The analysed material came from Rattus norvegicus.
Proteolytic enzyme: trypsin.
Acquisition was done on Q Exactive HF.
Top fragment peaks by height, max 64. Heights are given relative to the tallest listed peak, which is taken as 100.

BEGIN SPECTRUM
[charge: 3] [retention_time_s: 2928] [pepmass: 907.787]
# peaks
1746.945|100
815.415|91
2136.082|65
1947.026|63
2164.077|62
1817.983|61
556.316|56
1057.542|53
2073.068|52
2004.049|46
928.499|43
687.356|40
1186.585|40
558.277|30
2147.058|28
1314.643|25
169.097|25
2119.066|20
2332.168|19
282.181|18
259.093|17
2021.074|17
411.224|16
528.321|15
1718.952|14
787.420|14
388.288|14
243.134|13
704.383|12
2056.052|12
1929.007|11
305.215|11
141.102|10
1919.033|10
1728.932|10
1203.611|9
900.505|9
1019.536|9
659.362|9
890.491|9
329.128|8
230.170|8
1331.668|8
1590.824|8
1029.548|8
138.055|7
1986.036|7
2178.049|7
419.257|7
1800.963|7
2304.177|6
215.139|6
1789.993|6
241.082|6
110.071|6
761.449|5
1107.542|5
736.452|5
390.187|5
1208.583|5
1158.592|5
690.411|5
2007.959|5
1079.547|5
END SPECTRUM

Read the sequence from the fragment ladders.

The precursor m/z of 907.787 at charge 3+ translates to a neutral mass of 2720.339 Da.

b series, read from the N-terminus, starting from a proton (1.007):
b ion 419.257: +418.250 = tentatively N, or G + G, after taking off the terminal +304.21
b ion 556.316: +137.059 = H
b ion 687.356: +131.040 = M
b ion 815.415: +128.059 = Q
b ion 928.499: +113.084 = L/I
b ion 1057.542: +129.043 = E
b ion 1186.585: +129.043 = E
b ion 1314.643: +128.058 = Q
b ion 1746.945: +432.302 = K(+304.21)
b ion 1817.983: +71.038 = A
b ion 1947.026: +129.043 = E
b ion 2004.049: +57.023 = G
b ion 2164.077: +160.028 = C(+57.02)
b ion 2332.168: +168.091 = a gap, perhaps A + P
Remainder from the last b ion to MH+ minus water: 371.17 = an open gap

These steps get as far as [418.250]HMQLEEQK[TMTpro]AEGC[Carbamidomethyl][168.091][371.17], leaving the gaps open. I and L are not distinguished.

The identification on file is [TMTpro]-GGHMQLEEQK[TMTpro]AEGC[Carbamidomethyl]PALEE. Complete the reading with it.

- [TMTpro]-GG: calculated 418.250, observed 418.250
- PA: calculated 168.090, observed 168.091
- LEE: calculated 371.169, observed 371.17
Peptide mass: 2720.339 Da (calculated).

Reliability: secure, 99%
Identified fragments: 390.187 y3, 558.277 y5, 419.257 b2, 556.316 b3, 687.356 b4, 815.415 b5, 928.499 b6, 1057.542 b7, 1186.585 b8, 1314.643 b9, 1746.945 b10, 1817.983 b11, 1947.026 b12, 2004.049 b13, 2164.077 b14, 2332.168 b16, 259.093 y2-H2O, 1728.932 b10-H2O, 1800.963 b11-NH3, 1929.007 b12-H2O, 1986.036 b13-H2O, 2147.058 b14-NH3, 528.321 a3, 659.362 a4, 787.420 a5, 900.505 a6, 1029.548 a7, 1158.592 a8, 1718.952 a10, 1789.993 a11, 1919.033 a12, 2136.082 a14, 2304.177 a16, 141.102 int(PA-CO), 169.097 int(PA), 215.139 int(LE-CO), 243.134 int(LE), 282.181 int(PAL), 329.128 int(C[Carbamidomethyl]PA), 411.224 int(PALE), 690.411 int(EQK[TMTpro]), 761.449 int(EQK[TMTpro]A), 110.071 immonium H, 305.215 cleaved tag